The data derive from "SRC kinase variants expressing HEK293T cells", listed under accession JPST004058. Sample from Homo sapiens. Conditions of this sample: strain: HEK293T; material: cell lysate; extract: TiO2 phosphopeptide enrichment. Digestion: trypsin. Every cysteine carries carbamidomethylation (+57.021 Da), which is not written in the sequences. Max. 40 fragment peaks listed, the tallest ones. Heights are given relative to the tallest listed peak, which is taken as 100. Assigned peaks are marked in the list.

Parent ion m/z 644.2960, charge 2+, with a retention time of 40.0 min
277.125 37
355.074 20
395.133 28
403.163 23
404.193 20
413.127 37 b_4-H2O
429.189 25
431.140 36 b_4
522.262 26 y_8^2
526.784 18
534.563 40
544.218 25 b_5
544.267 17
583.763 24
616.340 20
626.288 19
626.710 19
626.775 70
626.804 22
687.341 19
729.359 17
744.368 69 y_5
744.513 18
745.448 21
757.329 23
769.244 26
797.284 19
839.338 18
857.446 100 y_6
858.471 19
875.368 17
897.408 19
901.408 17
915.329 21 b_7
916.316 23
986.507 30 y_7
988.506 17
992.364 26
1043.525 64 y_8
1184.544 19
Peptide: DEGEIQY(+79.97)LIK (confidence 99%)
Elemental formula: C54H87N12O22P
Calculated monoisotopic mass: 1286.5795 Da
Backbone bonds with an ion: 5 of 9
Residues whose order the peaks leave open: D1-E2, Q6-Y7, L8-K10